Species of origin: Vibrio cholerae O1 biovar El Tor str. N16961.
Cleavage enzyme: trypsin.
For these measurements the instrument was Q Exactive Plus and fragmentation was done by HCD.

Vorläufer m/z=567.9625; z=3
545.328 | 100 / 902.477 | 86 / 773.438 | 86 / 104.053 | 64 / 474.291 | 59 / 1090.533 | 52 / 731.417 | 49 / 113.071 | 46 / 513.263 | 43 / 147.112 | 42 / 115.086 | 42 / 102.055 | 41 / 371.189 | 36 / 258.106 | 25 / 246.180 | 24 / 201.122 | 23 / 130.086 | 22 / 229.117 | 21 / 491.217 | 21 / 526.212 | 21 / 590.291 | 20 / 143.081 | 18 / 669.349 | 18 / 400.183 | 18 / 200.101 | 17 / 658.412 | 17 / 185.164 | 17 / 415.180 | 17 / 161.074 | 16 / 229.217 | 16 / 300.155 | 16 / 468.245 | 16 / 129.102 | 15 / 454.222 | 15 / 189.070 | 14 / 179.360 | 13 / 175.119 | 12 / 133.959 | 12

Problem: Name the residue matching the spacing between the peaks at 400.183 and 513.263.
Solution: gap=113.080; residue=leucine or isoleucine (L/I); residue mass=113.084

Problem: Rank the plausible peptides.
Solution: AAGAELVGMEDLADLVK, firm

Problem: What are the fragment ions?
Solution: 147.112 -> y1, 246.180 -> y2, 474.291 -> y4, 545.328 -> y5, 658.412 -> y6, 773.438 -> y7, 902.477 -> y8, 1090.533 -> y10, 143.081 -> b2, 200.101 -> b3, 400.183 -> b5, 513.263 -> b6, 669.349 -> b8, 129.102 -> y1-H2O, 130.086 -> y1-NH3, 115.086 -> a2, 161.074 -> GM-CO internal, 189.070 -> GM internal, 201.122 -> DL-CO internal, 229.117 -> DL internal, 258.106 -> GAE internal, 300.155 -> DLA internal, 371.189 -> GAEL internal, 415.180 -> DLAD internal, 102.055 -> imm. E, 104.053 -> imm. M

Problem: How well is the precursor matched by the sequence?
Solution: theoretical_mz=567.9624; error=+0.1 ppm.

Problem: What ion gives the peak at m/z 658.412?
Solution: The identity of the m/z 658.412 peak is y6: the last 6 residues (LADLVK), charge 1+.

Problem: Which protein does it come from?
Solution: Large ribosomal subunit protein uL1 (rplA, Q9KV33), residues 89 to 105.